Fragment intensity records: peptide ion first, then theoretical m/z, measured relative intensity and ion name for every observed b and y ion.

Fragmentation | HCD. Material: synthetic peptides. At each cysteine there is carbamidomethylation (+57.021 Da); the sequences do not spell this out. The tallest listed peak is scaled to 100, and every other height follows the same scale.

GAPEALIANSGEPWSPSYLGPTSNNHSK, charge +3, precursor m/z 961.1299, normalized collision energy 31
- 147.113 (5) <y(1)>
- 226.119 (9) <b(3)>
- 426.198 (34) <b(5)>
- 442.715 (9) <y(8)++>
- 471.225 (12) <y(9)++>
- 539.282 (26) <b(6)>
- 686.322 (25) <y(6)>
- 701.341 (25) <y(13)++>
- 744.857 (24) <y(14)++>
- 884.422 (45) <y(8)>
- 886.424 (42) <y(16)++>
- 941.444 (100) <y(9)>
- 1054.528 (42) <y(10)>
- 1110.543 (8) <b(12)>
- 1115.512 (10) <y(21)++>
- 1304.623 (10) <y(12)>
- 1401.676 (83) <y(13)>
- 1488.708 (24) <y(14)>
- 1771.840 (11) <y(16)>

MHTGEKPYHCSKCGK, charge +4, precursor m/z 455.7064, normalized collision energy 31
- 147.113 (13) <y(1)>
- 204.134 (11) <y(2)>
- 269.107 (75) <b(2)>
- 364.165 (24) <y(3)>
- 370.165 (9) <y(6)++>
- 379.504 (30) <y(9)+++>
- 438.694 (39) <y(7)++>
- 517.906 (47) <y(13)+++>
- 520.226 (12) <y(8)++>
- 563.593 (51) <y(14)+++>
- 568.752 (100) <y(9)++>
- 579.292 (9) <y(5)>
- 632.800 (14) <y(10)++>
- 739.323 (17) <y(6)>
- 776.356 (9) <y(13)++>
- 876.381 (10) <y(7)>

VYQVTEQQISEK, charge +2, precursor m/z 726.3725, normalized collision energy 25
- 147.113 (5) <y(1)>
- 263.139 (28) <b(2)>
- 276.155 (5) <y(2)>
- 363.187 (34) <y(3)>
- 391.198 (73) <b(3)>
- 431.219 (1) <y(7)++>
- 476.271 (11) <y(4)>
- 481.743 (5) <y(8)++>
- 490.266 (17) <b(4)>
- 531.277 (1) <y(9)++>
- 591.314 (5) <b(5)>
- 595.307 (31) <y(10)++>
- 604.330 (11) <y(5)>
- 676.838 (13) <y(11)++>
- 720.356 (3) <b(6)>
- 732.389 (19) <y(6)>
- 848.415 (3) <b(7)>
- 861.431 (26) <y(7)>
- 962.479 (100) <y(8)>
- 976.473 (5) <b(8)>
- 1061.547 (66) <y(9)>
- 1089.557 (6) <b(9)>
- 1176.589 (1) <b(10)>
- 1189.606 (32) <y(10)>
- 1305.632 (1) <b(11)>
- 1352.669 (2) <y(11)>

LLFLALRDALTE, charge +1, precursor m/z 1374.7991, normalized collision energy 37
- 227.175 (81) <b(2)>
- 249.108 (4) <y(2)>
- 374.244 (100) <b(3)>
- 487.328 (20) <b(4)>
- 558.365 (22) <b(5)>
- 671.449 (5) <b(6)>
- 704.357 (7) <y(6)>
- 817.441 (4) <y(7)>
- 827.550 (14) <b(7)>
- 888.479 (5) <y(8)>
- 942.577 (30) <b(8)>
- 1001.563 (3) <y(9)>
- 1013.614 (4) <b(9)>
- 1126.698 (3) <b(10)>
- 1148.631 (3) <y(10)>
- 1227.746 (6) <b(11)>

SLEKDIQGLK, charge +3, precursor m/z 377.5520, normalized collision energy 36
- 147.113 (100) <y(1)>
- 201.123 (60) <b(2)>
- 260.197 (23) <y(2)>
- 317.218 (78) <y(3)>
- 330.166 (2) <b(3)>
- 401.245 (8) <y(7)++>
- 445.277 (25) <y(4)>
- 458.261 (16) <b(4)>
- 558.361 (29) <y(5)>
- 573.288 (19) <b(5)>
- 673.388 (69) <y(6)>
- 686.372 (2) <b(6)>
- 801.483 (8) <y(7)>
- 930.525 (2) <y(8)>

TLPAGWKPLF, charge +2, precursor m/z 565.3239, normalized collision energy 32
- 166.086 (10) <y(1)>
- 215.139 (10) <b(2)>
- 279.170 (2) <y(2)>
- 312.192 (1) <b(3)>
- 376.223 (18) <y(3)>
- 409.732 (1) <y(7)++>
- 458.258 (100) <y(8)++>
- 504.318 (8) <y(4)>
- 514.800 (1) <y(9)++>
- 690.397 (2) <y(5)>
- 747.419 (21) <y(6)>
- 818.456 (20) <y(7)>
- 915.509 (18) <y(8)>

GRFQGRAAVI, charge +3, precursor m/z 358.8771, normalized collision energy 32
- 132.102 (61) <y(1)>
- 214.130 (10) <b(2)>
- 231.170 (2) <y(2)>
- 351.693 (71) <b(6)++>
- 361.198 (3) <b(3)>
- 387.212 (47) <b(7)++>
- 422.730 (100) <b(8)++>
- 472.265 (13) <b(9)++>
- 489.257 (10) <b(4)>
- 546.278 (5) <b(5)>
- 773.417 (4) <b(7)>
- 844.454 (13) <b(8)>